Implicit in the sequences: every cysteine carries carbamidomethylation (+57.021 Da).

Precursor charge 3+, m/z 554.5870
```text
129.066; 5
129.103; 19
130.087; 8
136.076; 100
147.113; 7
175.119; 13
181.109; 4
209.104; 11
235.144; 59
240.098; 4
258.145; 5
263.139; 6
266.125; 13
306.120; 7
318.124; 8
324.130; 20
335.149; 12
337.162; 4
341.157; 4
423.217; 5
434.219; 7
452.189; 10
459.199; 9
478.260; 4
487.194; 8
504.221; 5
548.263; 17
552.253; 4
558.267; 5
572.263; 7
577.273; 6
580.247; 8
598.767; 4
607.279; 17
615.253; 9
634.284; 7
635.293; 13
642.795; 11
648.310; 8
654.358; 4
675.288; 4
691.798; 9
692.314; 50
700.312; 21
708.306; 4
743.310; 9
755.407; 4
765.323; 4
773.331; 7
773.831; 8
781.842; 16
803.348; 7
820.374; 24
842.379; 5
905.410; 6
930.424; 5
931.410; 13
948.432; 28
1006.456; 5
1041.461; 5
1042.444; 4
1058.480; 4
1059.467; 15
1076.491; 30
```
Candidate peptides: {"VYDAHQQQGSNVCR": "secure"}
Chemical formula: C67H104N24O24S
Monoisotopic mass: 1660.7376 Da
Mass error: +0.9 ppm
Cleavages seen: 13 of 13
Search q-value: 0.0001
Organism: Sparus aurata
Residues whose order the peaks leave open: none
Interpreted peaks: y1 = 175.119, y2 = 335.149, y3 = 434.219, y4 = 548.263, y5 = 635.293, y6 = 692.314, y7 = 820.374, y8 = 948.432, y9 = 1076.491, y10^2+ = 607.279, y11^2+ = 642.795, y12^2+ = 700.312, y13^2+ = 781.842, b2 = 263.139, b7 = 842.379, y2-NH3 = 318.124, y6-NH3 = 675.288, y7-NH3 = 803.348, y8-H2O = 930.424, y8-NH3 = 931.410, y9-H2O = 1058.480, y9-NH3 = 1059.467, y10-NH3^2+ = 598.767, y11-NH3^2+ = 634.284, y12-NH3^2+ = 691.798, y13-NH3^2+ = 773.331, a2 = 235.144, AH-CO internal = 181.109, AH internal = 209.104, HQ internal = 266.125, DAH internal = 324.130, AHQ internal = 337.162, DAHQ internal = 452.189, YDAH internal = 487.194, imm(Y) = 136.076, y13-NH3^2+ isotope = 773.831

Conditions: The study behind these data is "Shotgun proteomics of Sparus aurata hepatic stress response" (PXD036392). Sample organism: Sparus aurata. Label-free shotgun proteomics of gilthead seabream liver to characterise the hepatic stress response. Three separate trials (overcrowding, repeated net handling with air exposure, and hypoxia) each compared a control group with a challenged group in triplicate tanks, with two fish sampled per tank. Experimental condition: material: liver; trial: net handling; time: 45 days. Peptides were generated by digestion with trypsin. The instrument used was Q Exactive.